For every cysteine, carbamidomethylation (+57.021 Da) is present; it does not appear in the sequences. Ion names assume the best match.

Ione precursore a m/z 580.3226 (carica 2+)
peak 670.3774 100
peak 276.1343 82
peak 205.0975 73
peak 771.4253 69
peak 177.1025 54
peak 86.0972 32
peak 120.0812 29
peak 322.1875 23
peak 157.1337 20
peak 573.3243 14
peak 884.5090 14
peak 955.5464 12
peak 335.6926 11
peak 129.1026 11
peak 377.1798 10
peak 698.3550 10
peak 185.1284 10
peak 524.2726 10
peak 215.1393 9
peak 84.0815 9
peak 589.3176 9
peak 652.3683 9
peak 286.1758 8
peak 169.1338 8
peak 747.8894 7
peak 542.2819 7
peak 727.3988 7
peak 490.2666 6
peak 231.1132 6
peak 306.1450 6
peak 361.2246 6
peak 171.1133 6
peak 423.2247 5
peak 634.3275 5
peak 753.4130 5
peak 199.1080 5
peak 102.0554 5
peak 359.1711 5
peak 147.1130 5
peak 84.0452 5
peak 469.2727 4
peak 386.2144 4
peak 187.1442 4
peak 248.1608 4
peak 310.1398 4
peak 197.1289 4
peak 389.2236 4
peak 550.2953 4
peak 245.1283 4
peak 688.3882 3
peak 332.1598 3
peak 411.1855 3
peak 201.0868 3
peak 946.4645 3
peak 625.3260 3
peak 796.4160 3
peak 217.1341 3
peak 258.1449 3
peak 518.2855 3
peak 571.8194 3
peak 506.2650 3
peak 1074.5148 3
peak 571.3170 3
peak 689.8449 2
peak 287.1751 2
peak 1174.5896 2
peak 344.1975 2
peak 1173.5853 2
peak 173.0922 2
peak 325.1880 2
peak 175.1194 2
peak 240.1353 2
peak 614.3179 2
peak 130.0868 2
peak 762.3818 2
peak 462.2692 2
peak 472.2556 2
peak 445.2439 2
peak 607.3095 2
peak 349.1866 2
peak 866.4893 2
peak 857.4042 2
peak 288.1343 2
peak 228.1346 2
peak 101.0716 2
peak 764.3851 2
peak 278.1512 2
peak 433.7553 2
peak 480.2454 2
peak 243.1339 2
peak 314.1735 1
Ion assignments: y6 670.3774, b3 276.1343, b2 205.0975, y7 771.4253, a2 177.1025, immonium L/I 86.0972, immonium F 120.0812, internal-AI-CO 157.1337, y5 573.3243, y8 884.5090, y9 955.5464, y6++ 335.6926, y1-H2O 129.1026, internal-AI 185.1284, internal-PPDLT 524.2726, internal-IT 215.1393, immonium K-NH3 84.0815, y6-H2O 652.3683, internal-AIT 286.1758, b5 490.2666, internal-TP-CO 171.1133, internal-PPDL 423.2247, y7-H2O 753.4130, internal-TP 199.1080, y1 147.1130, y9-H2O++ 469.2727, y7++ 386.2144, internal-IT-CO 187.1442, y2 248.1608, internal-PPD 310.1398, internal-IT-H2O 197.1289, internal-TPPD 411.1855, p-H2O++ isotope 571.8194, p-H2O++ 571.3170, internal-AIT isotope 287.1751, y1-NH3 130.0868, a5 462.2692, b5-H2O 472.2556, y8-H2O++ 433.7553
Potential peptides:
1. GFAITPPDLTK (0.99)
Molecular formula: C54H86N12O16
Theoretical neutral mass: 1158.6285 Da
Precursor mass error: +1.9 ppm
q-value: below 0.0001
From protein: 2,3-bisphosphoglycerate-dependent phosphoglycerate mutase (gpmA, Q7N6S0)
Position in protein: 118-128
Organism: Photorhabdus laumondii
Stretches of unproven order: G1-F2, P7-L9

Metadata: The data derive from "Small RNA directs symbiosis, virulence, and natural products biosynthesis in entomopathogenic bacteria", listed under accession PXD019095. Organism: Photorhabdus laumondii. The proteins underwent trypsin digestion. Analysis was carried out on Q Exactive.